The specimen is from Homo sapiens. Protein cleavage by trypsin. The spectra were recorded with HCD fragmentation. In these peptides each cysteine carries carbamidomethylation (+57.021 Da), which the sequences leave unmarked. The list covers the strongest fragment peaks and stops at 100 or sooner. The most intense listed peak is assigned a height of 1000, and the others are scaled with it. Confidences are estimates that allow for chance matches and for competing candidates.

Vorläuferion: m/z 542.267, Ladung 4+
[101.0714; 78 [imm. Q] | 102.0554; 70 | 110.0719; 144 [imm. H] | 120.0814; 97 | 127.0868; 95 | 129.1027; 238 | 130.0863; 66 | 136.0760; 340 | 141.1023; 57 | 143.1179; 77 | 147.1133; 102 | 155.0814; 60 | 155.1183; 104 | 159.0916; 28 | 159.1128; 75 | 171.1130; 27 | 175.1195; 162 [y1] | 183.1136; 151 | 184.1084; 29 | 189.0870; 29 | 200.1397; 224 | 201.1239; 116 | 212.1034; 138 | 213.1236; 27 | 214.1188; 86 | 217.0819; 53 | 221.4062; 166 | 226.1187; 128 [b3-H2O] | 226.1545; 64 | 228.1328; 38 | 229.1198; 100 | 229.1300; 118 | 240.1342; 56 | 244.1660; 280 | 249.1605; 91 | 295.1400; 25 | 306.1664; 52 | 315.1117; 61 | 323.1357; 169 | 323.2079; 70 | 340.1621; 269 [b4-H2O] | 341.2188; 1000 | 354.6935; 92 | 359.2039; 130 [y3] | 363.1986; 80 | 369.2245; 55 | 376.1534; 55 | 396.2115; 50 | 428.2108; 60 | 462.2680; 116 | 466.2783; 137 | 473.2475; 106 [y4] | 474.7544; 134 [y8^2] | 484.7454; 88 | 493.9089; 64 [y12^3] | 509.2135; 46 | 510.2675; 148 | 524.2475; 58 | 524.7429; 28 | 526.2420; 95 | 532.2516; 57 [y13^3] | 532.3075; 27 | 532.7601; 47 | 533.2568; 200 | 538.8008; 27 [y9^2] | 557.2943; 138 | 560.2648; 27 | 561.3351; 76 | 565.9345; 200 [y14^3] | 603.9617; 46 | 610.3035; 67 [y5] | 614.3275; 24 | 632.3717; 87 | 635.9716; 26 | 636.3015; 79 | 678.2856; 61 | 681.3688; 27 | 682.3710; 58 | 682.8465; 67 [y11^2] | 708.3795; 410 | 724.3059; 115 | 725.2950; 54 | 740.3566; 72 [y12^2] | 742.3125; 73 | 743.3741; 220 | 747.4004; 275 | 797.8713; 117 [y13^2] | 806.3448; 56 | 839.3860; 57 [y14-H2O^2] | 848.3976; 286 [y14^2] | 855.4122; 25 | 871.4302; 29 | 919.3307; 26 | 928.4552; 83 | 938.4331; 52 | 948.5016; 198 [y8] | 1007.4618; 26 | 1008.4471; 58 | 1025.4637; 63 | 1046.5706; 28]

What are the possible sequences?
* GSVNITDDCQKPQLHNPSR	0.99

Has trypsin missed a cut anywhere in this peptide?
Zero.